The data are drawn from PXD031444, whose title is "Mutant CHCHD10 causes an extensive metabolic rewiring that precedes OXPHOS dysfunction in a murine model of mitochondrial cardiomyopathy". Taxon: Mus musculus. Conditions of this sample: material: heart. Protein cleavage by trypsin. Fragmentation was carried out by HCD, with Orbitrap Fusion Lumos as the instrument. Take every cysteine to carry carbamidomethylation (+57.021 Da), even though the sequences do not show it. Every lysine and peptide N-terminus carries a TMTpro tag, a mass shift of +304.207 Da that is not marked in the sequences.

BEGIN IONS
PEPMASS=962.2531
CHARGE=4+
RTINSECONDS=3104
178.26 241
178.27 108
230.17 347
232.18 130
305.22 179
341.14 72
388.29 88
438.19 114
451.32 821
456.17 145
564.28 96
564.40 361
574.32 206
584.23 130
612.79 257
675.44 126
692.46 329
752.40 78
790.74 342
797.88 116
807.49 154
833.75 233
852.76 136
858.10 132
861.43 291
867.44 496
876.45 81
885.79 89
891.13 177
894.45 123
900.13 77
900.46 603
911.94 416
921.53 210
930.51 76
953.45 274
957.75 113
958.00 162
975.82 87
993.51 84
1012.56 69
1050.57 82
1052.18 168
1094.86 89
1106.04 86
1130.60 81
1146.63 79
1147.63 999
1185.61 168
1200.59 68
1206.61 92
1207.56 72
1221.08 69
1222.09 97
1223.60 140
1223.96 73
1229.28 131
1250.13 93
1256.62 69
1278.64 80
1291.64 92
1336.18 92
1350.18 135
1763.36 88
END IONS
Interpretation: GSSNTSDRDLAGELDKDETVPENDQIK - very high, 99%
Calculated monoisotopic mass: 3844.9748 Da
Error: +2.2 ppm
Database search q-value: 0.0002
Source protein: A-kinase anchor protein 1, mitochondrial (Akap1, O08715)
Position in protein: 281-307
Protein's organism: Mus musculus
Measured neutral mass: 3844.983 Da
Order taken from the database: G1-D7, R8-D9, L10-E13, L14-D15
Fragment annotation: 305.22 = cleaved tag, 341.14 = internal PEN, 451.32 = y1, 456.17 = internal PEND, 564.40 = y2, 574.32 = y7^2+, 584.23 = internal PENDQ, 612.79 = b9^2+, 675.44 = y3-17, 692.46 = y3, 752.40 = b16^3+, 790.74 = b17^3+, 797.88 = b13^2+, 807.49 = y4, 833.75 = b18^3+, 867.44 = b19^3+, 900.46 = b20^3+, 911.94 = b15^2+, 921.53 = y5, 953.45 = b7, 957.75 = precursor-18^4+, 958.00 = precursor-17^4+, 975.82 = b22^3+, 1012.56 = y12^2+, 1050.57 = y6, 1052.18 = b24^3+, 1094.86 = b25^3+, 1130.60 = y7-17, 1147.63 = y7, 1185.61 = b17^2+, 1207.56 = b9-17, 1250.13 = b18^2+, 1291.64 = b19-18^2+, 1350.18 = b20^2+